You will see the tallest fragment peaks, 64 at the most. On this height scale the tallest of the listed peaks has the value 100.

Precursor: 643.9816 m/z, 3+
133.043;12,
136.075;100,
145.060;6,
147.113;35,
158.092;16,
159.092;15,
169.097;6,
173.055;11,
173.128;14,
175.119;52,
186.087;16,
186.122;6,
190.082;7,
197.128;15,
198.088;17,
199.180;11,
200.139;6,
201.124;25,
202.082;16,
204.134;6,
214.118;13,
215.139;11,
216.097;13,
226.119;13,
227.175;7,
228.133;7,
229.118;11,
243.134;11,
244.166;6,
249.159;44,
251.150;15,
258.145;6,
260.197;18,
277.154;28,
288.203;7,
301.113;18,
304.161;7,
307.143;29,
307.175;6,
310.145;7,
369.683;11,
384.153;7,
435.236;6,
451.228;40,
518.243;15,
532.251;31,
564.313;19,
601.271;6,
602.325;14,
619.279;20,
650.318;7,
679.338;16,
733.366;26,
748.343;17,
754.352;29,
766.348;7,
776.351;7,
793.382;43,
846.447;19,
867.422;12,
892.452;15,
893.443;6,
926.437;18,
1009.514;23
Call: DGQVHLFEHILNGYC(+57.02)K 99%
Monoisotopic mass: 1928.9203 Da
Error: +1.4 ppm
Intensity explained: 27%
Cleavages seen: 8 of 15
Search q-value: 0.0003
Taxon: Homo sapiens
Fragment ions:
133.043;12 <imm. C(cam)>,
136.075;100 <imm. Y>,
145.060;6 <a2>,
147.113;35 <y1>,
158.092;16 <?>,
159.092;15 <?>,
169.097;6 <?>,
173.055;11 <b2>,
173.128;14 <?>,
175.119;52 <?>,
186.087;16 <?>,
186.122;6 <?>,
190.082;7 <?>,
197.128;15 <?>,
198.088;17 <?>,
199.180;11 <?>,
200.139;6 <?>,
201.124;25 <?>,
202.082;16 <?>,
204.134;6 <?>,
214.118;13 <?>,
215.139;11 <?>,
216.097;13 <?>,
226.119;13 <?>,
227.175;7 <?>,
228.133;7 <?>,
229.118;11 <?>,
243.134;11 <?>,
244.166;6 <?>,
249.159;44 <?>,
251.150;15 <?>,
258.145;6 <?>,
260.197;18 <?>,
277.154;28 <?>,
288.203;7 <?>,
301.113;18 <b3>,
304.161;7 <?>,
307.143;29 <y2>,
307.175;6 <?>,
310.145;7 <?>,
369.683;11 <?>,
384.153;7 <?>,
435.236;6 <?>,
451.228;40 <?>,
518.243;15 <?>,
532.251;31 <b9(2+)>,
564.313;19 <?>,
601.271;6 <?>,
602.325;14 <?>,
619.279;20 <?>,
650.318;7 <b6>,
679.338;16 <?>,
733.366;26 <?>,
748.343;17 <?>,
754.352;29 <y6>,
766.348;7 <?>,
776.351;7 <?>,
793.382;43 <?>,
846.447;19 <?>,
867.422;12 <?>,
892.452;15 <?>,
893.443;6 <?>,
926.437;18 <b8>,
1009.514;23 <?>

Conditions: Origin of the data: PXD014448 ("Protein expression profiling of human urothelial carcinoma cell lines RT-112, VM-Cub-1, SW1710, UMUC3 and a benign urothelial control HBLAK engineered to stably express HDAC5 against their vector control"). organism=Homo sapiens. Cells lysed in urea/thiourea/CHAPS buffer, proteins stacked in acrylamide gel, in-gel trypsin digestion; label-free LC-MS on Ultimate 3000 RSLC with 2 h gradient and Q Exactive Plus, data-dependent top10; MaxQuant LFQ. Recorded for this sample: strain: HBLAK; material: cultured cells; genotype: empty vector control; health: benign urothelial; medium: CnT-Prime epithelial culture medium. Enzyme: trypsin. Ions fragmented via HCD.